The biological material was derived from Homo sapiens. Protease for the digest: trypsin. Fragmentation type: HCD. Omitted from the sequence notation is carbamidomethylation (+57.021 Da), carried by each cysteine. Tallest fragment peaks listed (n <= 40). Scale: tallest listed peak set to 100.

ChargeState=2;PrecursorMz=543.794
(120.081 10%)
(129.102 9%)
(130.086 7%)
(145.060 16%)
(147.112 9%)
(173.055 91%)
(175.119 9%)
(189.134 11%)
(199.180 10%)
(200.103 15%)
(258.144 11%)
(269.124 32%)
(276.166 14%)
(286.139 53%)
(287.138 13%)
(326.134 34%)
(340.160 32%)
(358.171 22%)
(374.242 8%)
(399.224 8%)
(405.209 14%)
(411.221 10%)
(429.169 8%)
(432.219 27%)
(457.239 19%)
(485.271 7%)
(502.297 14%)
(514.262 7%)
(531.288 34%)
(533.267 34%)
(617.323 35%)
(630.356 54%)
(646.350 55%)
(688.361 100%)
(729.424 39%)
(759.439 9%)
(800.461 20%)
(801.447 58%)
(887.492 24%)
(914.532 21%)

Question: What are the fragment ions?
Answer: 129.102 -> y1-H2O, 130.086 -> y1-NH3, 145.060 -> a1, 147.112 -> y1, 173.055 -> b1, 258.144 -> a2, 286.139 -> b2, 374.242 -> y3, 399.224 -> b3, 429.169 -> int. ADQN, 485.271 -> y4-NH3, 502.297 -> y4, 617.323 -> y5, 688.361 -> y6, 801.447 -> y7, 914.532 -> y8

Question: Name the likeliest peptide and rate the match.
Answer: [Carbamyl]-ELLADQNLK (0.99)

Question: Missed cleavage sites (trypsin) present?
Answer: None.

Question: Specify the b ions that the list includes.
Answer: b1, b2 and b3.